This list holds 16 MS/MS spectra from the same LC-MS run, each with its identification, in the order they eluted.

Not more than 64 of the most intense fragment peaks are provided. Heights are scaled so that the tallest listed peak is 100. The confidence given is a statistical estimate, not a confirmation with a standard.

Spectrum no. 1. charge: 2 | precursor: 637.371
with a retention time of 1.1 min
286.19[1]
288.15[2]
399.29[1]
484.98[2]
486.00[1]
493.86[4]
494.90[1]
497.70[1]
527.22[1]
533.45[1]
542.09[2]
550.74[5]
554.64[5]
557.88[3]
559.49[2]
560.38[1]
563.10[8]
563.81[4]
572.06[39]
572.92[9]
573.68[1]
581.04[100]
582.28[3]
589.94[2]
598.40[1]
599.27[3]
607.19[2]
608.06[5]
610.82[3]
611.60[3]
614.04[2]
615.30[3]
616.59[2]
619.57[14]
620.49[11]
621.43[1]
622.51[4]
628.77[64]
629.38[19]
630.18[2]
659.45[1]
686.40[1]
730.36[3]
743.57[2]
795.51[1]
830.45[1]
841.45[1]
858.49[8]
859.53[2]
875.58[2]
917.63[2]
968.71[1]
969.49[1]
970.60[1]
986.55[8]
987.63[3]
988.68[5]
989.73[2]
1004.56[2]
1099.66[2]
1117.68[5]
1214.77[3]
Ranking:
1. REASSGAAKKRL | 99%
Molecular formula: C52H96N20O17; Intensity explained: 38%; Bonds covered: 6 of 11; Order taken from the database: A3-A8
Fragment annotation: 493.86 -> b10++ | 563.10 -> b11-H2O++ | 572.06 -> b11++ | 628.77 -> precursor-H2O++ | 730.36 -> b8 | 858.49 -> b9 | 859.53 -> b9 isotope | 986.55 -> b10 | 987.63 -> b10 isotope | 988.68 -> y10 | 989.73 -> y10 isotope | 1117.68 -> y11

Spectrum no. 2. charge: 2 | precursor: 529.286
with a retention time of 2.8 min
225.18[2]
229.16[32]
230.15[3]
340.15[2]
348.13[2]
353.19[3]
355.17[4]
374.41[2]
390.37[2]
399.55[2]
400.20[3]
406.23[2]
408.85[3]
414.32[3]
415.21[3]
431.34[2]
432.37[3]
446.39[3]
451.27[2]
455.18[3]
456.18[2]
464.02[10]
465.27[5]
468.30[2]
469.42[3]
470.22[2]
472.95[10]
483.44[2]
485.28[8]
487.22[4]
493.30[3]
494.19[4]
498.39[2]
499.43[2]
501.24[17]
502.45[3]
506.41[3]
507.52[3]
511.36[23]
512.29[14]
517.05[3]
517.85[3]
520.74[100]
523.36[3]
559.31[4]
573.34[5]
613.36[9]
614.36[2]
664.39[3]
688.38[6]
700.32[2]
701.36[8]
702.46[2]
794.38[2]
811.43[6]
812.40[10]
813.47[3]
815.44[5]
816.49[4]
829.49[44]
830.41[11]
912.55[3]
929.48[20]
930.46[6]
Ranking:
1. KNNQKSEPL | 99%
Molecular formula: C44H76N14O16; Intensity explained: 63%; Bonds covered: 8 of 8; Order taken from the database: none
Fragment annotation: 225.18 -> b2-H2O | 229.16 -> y2 | 464.02 -> b8++ | 465.27 -> y8++ | 468.30 -> b4-NH3 | 485.28 -> b4 | 520.74 -> precursor-H2O++ | 573.34 -> y5 | 613.36 -> b5 | 614.36 -> b5 isotope | 700.32 -> b6 | 701.36 -> y6 | 702.46 -> y6 isotope | 811.43 -> b7-H2O | 812.40 -> b7-NH3 | 813.47 -> b7-NH3 isotope | 815.44 -> y7 | 829.49 -> b7 | 830.41 -> b7 isotope | 912.55 -> y8-NH3 | 929.48 -> y8 | 930.46 -> y8 isotope

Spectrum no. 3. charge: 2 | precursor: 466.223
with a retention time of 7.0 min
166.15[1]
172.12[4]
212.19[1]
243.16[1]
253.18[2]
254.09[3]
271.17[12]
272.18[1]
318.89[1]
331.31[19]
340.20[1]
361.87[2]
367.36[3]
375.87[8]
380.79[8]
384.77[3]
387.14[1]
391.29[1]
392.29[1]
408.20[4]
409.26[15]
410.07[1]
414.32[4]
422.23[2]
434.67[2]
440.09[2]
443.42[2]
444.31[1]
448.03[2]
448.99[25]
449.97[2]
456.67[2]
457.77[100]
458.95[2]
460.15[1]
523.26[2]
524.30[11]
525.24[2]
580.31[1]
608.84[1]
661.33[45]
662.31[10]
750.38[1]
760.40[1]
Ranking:
1. NGVHDRAY | 99%
Molecular formula: C39H58N14O13; Intensity explained: 42%; Bonds covered: 5 of 7; Order taken from the database: N1-G2, R6-A7
Fragment annotation: 172.12 -> b2 | 254.09 -> b3-NH3 | 271.17 -> b3 | 331.31 -> y5++ | 375.87 -> b7++ | 380.79 -> y6++ | 408.20 -> b4 | 409.26 -> y3 | 410.07 -> y3 isotope | 523.26 -> b5 | 524.30 -> y4 | 525.24 -> y4 isotope | 661.33 -> y5

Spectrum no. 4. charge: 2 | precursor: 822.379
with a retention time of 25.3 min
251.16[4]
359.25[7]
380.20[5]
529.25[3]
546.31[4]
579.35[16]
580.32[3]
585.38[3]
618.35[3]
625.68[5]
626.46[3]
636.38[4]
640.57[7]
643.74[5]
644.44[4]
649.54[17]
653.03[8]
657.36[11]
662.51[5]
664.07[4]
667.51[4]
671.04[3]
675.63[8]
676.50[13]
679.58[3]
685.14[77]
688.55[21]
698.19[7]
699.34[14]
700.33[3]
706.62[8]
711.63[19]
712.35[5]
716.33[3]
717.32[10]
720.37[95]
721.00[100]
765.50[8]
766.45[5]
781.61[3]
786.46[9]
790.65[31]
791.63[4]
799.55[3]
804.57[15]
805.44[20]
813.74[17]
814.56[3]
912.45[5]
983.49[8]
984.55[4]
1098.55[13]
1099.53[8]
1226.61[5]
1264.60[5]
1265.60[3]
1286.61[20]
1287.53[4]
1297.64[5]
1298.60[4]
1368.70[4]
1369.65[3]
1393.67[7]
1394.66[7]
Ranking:
1. LHEGKAEM(ox)ADQAAAW | 99%
Molecular formula: C70H106N20O24S; Intensity explained: 46%; Bonds covered: 11 of 14; Order taken from the database: L1-H2, G4-A6
Fragment annotation: 251.16 -> b2 | 380.20 -> b3 | 529.25 -> y5-NH3 | 546.31 -> y5 | 618.35 -> b6-H2O | 636.38 -> b6 | 644.44 -> y6-NH3 | 649.54 -> b12++ | 685.14 -> b13++ | 688.55 -> y13-H2O++ | 720.37 -> b14++ | 765.50 -> b7 | 813.74 -> precursor-H2O++ | 912.45 -> b8 | 983.49 -> b9 | 984.55 -> b9 isotope | 1098.55 -> b10 | 1099.53 -> b10 isotope | 1226.61 -> b11 | 1264.60 -> y12 | 1265.60 -> y12 isotope | 1297.64 -> b12 | 1298.60 -> b12 isotope | 1368.70 -> b13 | 1369.65 -> b13 isotope | 1393.67 -> y13 | 1394.66 -> y13 isotope

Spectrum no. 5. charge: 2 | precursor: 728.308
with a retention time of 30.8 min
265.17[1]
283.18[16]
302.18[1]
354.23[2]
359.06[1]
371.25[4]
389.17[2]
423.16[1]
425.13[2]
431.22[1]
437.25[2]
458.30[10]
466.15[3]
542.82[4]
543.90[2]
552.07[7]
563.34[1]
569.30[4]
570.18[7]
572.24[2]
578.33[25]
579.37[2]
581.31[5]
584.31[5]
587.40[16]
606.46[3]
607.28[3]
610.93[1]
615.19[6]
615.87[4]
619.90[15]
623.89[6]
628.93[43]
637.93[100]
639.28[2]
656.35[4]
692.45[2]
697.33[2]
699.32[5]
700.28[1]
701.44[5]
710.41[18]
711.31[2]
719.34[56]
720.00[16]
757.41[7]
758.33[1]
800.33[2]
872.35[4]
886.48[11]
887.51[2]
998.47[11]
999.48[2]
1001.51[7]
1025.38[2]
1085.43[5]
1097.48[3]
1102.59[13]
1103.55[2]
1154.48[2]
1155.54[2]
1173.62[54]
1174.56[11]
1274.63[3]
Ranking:
1. C(cam)RNPDNDPQGPW | 90%
Molecular formula: C60H86N20O21S; Intensity explained: 17%; Bonds covered: 5 of 11; Order taken from the database: C1-N3, P4-N6, P8-Q9, P11-W12
Fragment annotation: 302.18 -> y2 | 584.31 -> y5 | 615.19 -> a5 | 699.32 -> y6 | 700.28 -> y6 isotope | 719.34 -> precursor-H2O++ | 757.41 -> b6 | 758.33 -> b6 isotope | 872.35 -> b7 | 1025.38 -> y9 | 1097.48 -> b9 | 1154.48 -> b10

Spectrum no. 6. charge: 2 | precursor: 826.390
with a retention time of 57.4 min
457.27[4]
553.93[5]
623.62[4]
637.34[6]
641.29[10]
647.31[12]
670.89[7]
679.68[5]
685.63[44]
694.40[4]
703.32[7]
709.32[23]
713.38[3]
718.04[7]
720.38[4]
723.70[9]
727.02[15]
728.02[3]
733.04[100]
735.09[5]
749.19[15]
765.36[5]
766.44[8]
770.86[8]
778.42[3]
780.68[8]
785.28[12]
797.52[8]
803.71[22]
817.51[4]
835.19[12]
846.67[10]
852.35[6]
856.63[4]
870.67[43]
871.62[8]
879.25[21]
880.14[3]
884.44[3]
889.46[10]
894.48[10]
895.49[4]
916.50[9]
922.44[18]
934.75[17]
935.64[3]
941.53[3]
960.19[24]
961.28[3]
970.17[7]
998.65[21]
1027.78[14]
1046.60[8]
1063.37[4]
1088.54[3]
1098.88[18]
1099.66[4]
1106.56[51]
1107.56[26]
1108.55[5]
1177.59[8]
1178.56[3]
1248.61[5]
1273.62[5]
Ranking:
1. SYQPSQDGAELRPGF | 90%
Molecular formula: C72H106N20O25; Intensity explained: 5%; Bonds covered: 3 of 14; Order taken from the database: S1-Q3, P4-D7, G8-E10, L11-F15
Fragment annotation: 637.34 -> y12++ | 817.51 -> precursor-H2O++ | 846.67 -> y8 | 916.50 -> b9-H2O | 1063.37 -> b10 | 1273.62 -> y12

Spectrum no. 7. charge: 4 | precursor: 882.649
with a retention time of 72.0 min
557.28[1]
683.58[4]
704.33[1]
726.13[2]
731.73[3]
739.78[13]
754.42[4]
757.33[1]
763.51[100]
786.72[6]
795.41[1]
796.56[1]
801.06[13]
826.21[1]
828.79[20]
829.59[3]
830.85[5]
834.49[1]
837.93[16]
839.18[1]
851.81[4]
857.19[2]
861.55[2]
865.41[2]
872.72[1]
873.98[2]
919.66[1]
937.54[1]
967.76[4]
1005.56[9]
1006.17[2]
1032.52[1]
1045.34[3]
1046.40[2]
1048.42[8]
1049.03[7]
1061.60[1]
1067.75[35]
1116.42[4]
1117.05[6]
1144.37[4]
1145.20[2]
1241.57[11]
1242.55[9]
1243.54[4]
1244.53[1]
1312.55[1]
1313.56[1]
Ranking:
1. KSSAGNAPC(cam)SPC(cam)PARSHAPNPAAPVC(cam)PC(cam)LEGFY | 90%
Molecular formula: C149H227N45O47S4; Intensity explained: 53%; Bonds covered: 5 of 32; Order taken from the database: K1-A22, C26-L29, E30-Y33
Fragment annotation: 739.78 -> b22+++ | 763.51 -> b23+++ | 828.79 -> b25+++ | 1005.56 -> b29+++ | 1045.34 -> y8 | 1046.40 -> y8 isotope | 1144.37 -> y9 | 1145.20 -> y9 isotope | 1241.57 -> y10 | 1242.55 -> y10 isotope

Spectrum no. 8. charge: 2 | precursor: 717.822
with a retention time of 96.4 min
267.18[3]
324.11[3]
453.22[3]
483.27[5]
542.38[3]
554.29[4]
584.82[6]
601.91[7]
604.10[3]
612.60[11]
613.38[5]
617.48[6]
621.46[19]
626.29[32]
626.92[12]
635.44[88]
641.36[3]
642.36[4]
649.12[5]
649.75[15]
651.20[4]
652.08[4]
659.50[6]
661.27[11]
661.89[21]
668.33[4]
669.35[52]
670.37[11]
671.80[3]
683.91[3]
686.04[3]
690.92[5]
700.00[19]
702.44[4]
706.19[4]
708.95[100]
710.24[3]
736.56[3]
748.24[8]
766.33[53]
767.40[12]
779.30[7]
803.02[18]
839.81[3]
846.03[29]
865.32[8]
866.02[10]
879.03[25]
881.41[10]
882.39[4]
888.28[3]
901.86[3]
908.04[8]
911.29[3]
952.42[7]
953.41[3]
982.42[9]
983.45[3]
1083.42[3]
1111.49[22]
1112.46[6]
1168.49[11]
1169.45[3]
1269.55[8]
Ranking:
1. TLHMWPDTEGTF | 99%
Molecular formula: C65H91N15O20S; Intensity explained: 58%; Bonds covered: 8 of 11; Order taken from the database: T1-H3, P6-D7
Fragment annotation: 267.18 -> y2 | 453.22 -> y4 | 483.27 -> b4 | 554.29 -> y5 | 626.29 -> b11-H2O++ | 635.44 -> b11++ | 641.36 -> a5 | 669.35 -> b5 or y6 | 708.95 -> precursor-H2O++ | 748.24 -> y7-H2O or b6-H2O | 766.33 -> y7 | 767.40 -> y7 isotope | 881.41 -> b7 | 882.39 -> b7 isotope | 952.42 -> y8 | 953.41 -> y8 isotope | 982.42 -> b8 | 983.45 -> b8 isotope | 1083.42 -> y9 | 1111.49 -> b9 | 1112.46 -> b9 isotope | 1168.49 -> b10 | 1169.45 -> b10 isotope | 1269.55 -> b11

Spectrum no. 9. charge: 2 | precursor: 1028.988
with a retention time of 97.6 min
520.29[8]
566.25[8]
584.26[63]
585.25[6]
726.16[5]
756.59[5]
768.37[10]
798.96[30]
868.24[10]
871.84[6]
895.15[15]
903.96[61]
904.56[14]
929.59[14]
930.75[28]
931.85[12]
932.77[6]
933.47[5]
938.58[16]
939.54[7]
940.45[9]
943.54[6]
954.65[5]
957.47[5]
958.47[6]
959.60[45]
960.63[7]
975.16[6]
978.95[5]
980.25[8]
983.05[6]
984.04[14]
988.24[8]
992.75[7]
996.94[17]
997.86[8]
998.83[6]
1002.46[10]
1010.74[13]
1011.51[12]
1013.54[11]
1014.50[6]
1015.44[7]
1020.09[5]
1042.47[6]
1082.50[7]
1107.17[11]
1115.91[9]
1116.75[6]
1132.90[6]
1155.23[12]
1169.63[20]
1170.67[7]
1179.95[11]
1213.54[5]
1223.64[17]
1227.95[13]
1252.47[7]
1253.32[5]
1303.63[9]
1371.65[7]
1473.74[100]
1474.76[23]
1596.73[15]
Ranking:
1. SYPLPKGPSDFNGLPM(ox)GTY | 90%
Molecular formula: C94H137N21O29S; Intensity explained: 44%; Bonds covered: 8 of 18; Order taken from the database: S1-Y2, P3-L4, P5-K6, G7-D10, G13-L14, P15-T18
Fragment annotation: 566.25 -> y5-H2O | 584.26 -> y5 | 585.25 -> y5 isotope | 798.96 -> y15++ | 868.24 -> y8 | 895.15 -> y17-H2O++ | 903.96 -> y17++ | 938.58 -> b18++ | 1015.44 -> y9 | 1020.09 -> precursor-H2O++ | 1042.47 -> b10 | 1303.63 -> b12 | 1371.65 -> y13 | 1473.74 -> b14 | 1474.76 -> b14 isotope | 1596.73 -> y15

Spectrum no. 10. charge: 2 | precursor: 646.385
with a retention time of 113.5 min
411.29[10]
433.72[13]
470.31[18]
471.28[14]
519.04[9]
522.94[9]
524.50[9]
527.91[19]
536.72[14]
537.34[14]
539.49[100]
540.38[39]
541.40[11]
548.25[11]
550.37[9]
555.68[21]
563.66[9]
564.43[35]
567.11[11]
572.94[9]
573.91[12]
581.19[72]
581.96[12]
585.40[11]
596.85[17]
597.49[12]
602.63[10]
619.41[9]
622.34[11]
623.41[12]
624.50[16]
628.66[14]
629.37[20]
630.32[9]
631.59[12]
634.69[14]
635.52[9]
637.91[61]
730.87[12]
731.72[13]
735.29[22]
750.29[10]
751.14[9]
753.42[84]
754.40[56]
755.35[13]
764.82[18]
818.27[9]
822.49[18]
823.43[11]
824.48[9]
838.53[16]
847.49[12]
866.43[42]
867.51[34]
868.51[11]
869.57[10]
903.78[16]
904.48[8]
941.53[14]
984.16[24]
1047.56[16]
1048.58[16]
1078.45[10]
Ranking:
1. VVVLQPDAPQIL | 90%
Molecular formula: C60H102N14O17; Intensity explained: 25%; Bonds covered: 4 of 11; Order taken from the database: V1-L4, P6-A8, P9-Q10
Fragment annotation: 411.29 -> b4 | 470.31 -> y4 | 539.49 -> b5 | 540.38 -> b5 isotope | 619.41 -> b6-NH3 | 753.42 -> y7 | 822.49 -> b8 | 823.43 -> b8 isotope | 1047.56 -> b10

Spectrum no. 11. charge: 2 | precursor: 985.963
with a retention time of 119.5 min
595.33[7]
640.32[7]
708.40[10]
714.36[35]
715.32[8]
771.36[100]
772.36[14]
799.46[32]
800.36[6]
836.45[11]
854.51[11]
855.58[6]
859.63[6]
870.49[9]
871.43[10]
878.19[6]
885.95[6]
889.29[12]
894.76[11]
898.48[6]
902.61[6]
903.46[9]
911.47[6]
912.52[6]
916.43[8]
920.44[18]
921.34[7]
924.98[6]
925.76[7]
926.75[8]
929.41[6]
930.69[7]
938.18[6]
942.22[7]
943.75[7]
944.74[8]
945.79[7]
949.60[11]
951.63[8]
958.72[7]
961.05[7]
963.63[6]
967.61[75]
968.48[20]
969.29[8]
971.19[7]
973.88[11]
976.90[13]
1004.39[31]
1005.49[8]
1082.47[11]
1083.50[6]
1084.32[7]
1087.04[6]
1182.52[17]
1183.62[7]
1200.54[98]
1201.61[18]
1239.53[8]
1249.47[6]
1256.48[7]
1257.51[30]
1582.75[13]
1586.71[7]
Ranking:
1. VWVTDGGSSDPVGPPMQEL | 90%
Molecular formula: C86H131N21O30S; Intensity explained: 62%; Bonds covered: 8 of 18; Order taken from the database: V1-V3, T4-G7, P14-M16, Q17-L19
Fragment annotation: 640.32 -> b6-H2O | 714.36 -> y6 | 715.32 -> b7 | 771.36 -> y7 | 772.36 -> y7 isotope | 870.49 -> y8 | 871.43 -> b9-H2O | 889.29 -> b9 | 967.61 -> y9 | 968.48 -> y9 isotope | 976.90 -> precursor-H2O++ | 1004.39 -> b10 | 1005.49 -> b10 isotope | 1082.47 -> y10 | 1182.52 -> b12-H2O | 1183.62 -> b12-H2O isotope | 1200.54 -> b12 | 1201.61 -> b12 isotope | 1256.48 -> y12 | 1257.51 -> b13 | 1582.75 -> b16 | 1586.71 -> y16

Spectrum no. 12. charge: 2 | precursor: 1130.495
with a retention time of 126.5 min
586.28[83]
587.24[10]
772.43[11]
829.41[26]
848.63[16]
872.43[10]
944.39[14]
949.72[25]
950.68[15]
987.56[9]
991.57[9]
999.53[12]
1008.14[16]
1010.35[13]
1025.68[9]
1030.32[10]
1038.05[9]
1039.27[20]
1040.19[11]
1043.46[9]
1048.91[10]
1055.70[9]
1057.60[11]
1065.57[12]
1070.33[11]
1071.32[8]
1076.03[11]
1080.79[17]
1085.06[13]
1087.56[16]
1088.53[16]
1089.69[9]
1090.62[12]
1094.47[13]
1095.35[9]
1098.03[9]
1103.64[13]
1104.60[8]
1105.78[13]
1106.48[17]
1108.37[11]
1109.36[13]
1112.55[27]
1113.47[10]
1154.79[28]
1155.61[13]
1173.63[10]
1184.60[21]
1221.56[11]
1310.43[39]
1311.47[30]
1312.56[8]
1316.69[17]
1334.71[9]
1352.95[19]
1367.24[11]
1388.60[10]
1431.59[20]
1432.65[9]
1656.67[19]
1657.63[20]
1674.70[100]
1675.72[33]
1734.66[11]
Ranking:
1. AGNGIIC(cam)GEDTDLDGWPNENL | 90%
Molecular formula: C94H142N26O37S; Intensity explained: 41%; Bonds covered: 9 of 20; Order taken from the database: A1-I6, C7-E9, P17-L21
Fragment annotation: 586.28 -> y5 | 587.24 -> y5 isotope | 772.43 -> y6 | 829.41 -> y7 | 872.43 -> b9 | 944.39 -> y8 | 987.56 -> b10 | 1057.60 -> y9 | 1088.53 -> b11 | 1089.69 -> b11 isotope | 1316.69 -> b13 | 1388.60 -> y12 | 1431.59 -> b14 | 1432.65 -> b14 isotope | 1656.67 -> b16-H2O | 1657.63 -> b16-H2O isotope | 1674.70 -> b16 | 1675.72 -> b16 isotope | 1734.66 -> y15

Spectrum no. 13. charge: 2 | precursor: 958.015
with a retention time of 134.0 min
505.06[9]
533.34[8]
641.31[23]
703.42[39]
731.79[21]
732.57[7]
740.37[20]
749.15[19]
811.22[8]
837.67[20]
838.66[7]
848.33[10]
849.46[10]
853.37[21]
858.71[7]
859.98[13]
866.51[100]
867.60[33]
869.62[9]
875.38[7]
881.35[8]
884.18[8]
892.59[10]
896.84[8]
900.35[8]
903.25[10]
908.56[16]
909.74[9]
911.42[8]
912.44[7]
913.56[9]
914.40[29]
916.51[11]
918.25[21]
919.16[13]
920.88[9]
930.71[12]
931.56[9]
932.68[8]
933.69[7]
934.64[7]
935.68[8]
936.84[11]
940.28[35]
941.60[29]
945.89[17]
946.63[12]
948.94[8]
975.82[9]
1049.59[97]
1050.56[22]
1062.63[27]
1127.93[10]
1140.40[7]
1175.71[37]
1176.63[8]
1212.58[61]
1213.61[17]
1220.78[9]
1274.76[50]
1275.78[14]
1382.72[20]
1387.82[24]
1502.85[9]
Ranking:
1. YKQIGLYPVLVIDSSGY | 99%
Molecular formula: C91H139N19O26; Intensity explained: 56%; Bonds covered: 8 of 16; Order taken from the database: Y1-I4, G5-L6, P8-V9, S14-Y17
Fragment annotation: 533.34 -> b4 | 641.31 -> y6 | 703.42 -> b6 | 740.37 -> y7 | 853.37 -> y8 | 866.51 -> b7 | 867.60 -> b7 isotope | 934.64 -> y9-H2O | 948.94 -> precursor-H2O++ | 1049.59 -> y10 | 1050.56 -> y10 isotope | 1062.63 -> b9 | 1175.71 -> b10 | 1176.63 -> b10 isotope | 1212.58 -> y11 | 1213.61 -> y11 isotope | 1274.76 -> b11 | 1275.78 -> b11 isotope | 1382.72 -> y13 | 1387.82 -> b12 | 1502.85 -> b13

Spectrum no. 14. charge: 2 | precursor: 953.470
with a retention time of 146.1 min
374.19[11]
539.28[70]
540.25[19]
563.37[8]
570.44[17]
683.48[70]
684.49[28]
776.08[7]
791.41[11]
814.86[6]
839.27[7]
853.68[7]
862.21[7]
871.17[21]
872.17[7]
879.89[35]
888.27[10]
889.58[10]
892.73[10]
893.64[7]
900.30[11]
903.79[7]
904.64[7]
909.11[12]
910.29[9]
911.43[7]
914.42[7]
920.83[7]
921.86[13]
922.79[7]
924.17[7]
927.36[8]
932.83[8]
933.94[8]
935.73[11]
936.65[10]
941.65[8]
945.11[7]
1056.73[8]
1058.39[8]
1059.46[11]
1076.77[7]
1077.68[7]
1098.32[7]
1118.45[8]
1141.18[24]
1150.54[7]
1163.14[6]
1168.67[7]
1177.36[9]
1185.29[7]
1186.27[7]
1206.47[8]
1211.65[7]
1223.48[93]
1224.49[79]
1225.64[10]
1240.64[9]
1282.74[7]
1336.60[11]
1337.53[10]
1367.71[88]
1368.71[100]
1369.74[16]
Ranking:
1. FPIVIIPTNDEQPEM(ox)F | 90%
Molecular formula: C88H132N18O27S; Intensity explained: 46%; Bonds covered: 3 of 15; Order taken from the database: F1-I5, P7-Q12, P13-F16
Fragment annotation: 539.28 -> y4 | 540.25 -> y4 isotope | 570.44 -> b5 | 683.48 -> b6 | 684.49 -> b6 isotope | 1206.47 -> y10-NH3 | 1211.65 -> a11 | 1223.48 -> y10 | 1224.49 -> y10 isotope | 1336.60 -> y11 | 1337.53 -> y11 isotope | 1367.71 -> b12

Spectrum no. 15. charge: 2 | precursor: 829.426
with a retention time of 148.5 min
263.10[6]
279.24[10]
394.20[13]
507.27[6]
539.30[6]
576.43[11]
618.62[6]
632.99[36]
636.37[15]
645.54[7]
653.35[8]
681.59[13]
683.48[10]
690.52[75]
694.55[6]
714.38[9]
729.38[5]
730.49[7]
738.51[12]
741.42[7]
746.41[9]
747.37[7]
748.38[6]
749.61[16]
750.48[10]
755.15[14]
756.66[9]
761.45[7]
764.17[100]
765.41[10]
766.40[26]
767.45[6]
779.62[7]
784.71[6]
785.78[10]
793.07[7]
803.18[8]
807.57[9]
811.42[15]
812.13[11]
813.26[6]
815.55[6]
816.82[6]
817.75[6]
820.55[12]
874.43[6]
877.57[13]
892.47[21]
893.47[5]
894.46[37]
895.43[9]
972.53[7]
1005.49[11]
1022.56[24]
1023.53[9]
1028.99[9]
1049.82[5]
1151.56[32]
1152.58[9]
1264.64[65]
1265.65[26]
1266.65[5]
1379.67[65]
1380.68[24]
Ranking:
1. (pyro)-QAKLDNLQQEIDFL | 99%
Molecular formula: C74H116N18O25; Intensity explained: 71%; Bonds covered: 9 of 13; Order taken from the database: Q1-A2, K3-D5, F13-L14
Fragment annotation: 279.24 -> y2 | 394.20 -> y3 | 507.27 -> y4 | 539.30 -> b5 | 576.43 -> b10++ | 632.99 -> b11++ | 636.37 -> y5 or b6-NH3 | 653.35 -> b6 | 690.52 -> b12++ | 729.38 -> y12-H2O++ | 738.51 -> y12++ | 746.41 -> y6-H2O | 764.17 -> b13++ or y6 | 766.40 -> b7 | 767.45 -> b7 isotope | 820.55 -> precursor-H2O++ | 874.43 -> y7-H2O | 892.47 -> y7 | 893.47 -> y7 isotope | 894.46 -> b8 | 895.43 -> b8 isotope | 1005.49 -> y8 | 1022.56 -> b9 | 1023.53 -> b9 isotope | 1151.56 -> b10 | 1152.58 -> b10 isotope | 1264.64 -> b11 | 1265.65 -> b11 isotope | 1379.67 -> b12 | 1380.68 -> b12 isotope

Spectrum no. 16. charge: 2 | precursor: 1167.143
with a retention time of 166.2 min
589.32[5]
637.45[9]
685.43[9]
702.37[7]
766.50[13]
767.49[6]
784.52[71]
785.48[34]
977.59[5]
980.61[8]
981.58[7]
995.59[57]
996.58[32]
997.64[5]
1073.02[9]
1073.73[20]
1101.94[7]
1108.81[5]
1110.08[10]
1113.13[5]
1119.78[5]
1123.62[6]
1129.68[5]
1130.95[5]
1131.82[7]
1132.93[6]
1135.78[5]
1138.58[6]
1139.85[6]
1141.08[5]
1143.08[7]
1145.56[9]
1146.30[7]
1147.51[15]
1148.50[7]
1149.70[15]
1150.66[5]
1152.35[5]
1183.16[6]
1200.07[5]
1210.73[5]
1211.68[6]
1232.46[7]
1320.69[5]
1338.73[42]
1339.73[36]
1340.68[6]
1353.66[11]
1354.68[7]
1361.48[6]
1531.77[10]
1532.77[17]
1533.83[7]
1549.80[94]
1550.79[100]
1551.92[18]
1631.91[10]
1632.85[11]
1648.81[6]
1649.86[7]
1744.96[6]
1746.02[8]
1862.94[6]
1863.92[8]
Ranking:
1. LFPITLVPVDDQPPVLNANTGL | 90%
Molecular formula: C108H173N25O32; Intensity explained: 68%; Bonds covered: 8 of 21; Order taken from the database: L1-I4, T5-L6, P8-V9, P13-V15, N17-L22
Fragment annotation: 589.32 -> y6 | 685.43 -> b6 | 702.37 -> y7 | 766.50 -> b7-H2O | 784.52 -> b7 | 785.48 -> b7 isotope | 977.59 -> y10-H2O | 980.61 -> b9 | 995.59 -> y10 | 996.58 -> y10 isotope | 1123.62 -> y11 | 1210.73 -> b11 | 1320.69 -> b12-H2O | 1338.73 -> b12 | 1339.73 -> b12 isotope | 1353.66 -> y13 | 1354.68 -> y13 isotope | 1531.77 -> y15-H2O | 1532.77 -> b14 or y15-NH3 | 1549.80 -> y15 | 1550.79 -> y15 isotope | 1631.91 -> b15 | 1632.85 -> b15 isotope | 1648.81 -> y16 | 1649.86 -> y16 isotope | 1862.94 -> y18

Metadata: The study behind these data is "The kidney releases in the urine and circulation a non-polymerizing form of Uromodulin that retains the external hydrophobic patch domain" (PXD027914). Source organism: Homo sapiens. Recorded for this sample: method: Orbitrap Fusion Lumos, chymotrypsin digest, CID. Digest: chymotrypsin. Precursor fragmentation: CID. Low-resolution MS/MS; allow 0.5 m/z on fragment masses.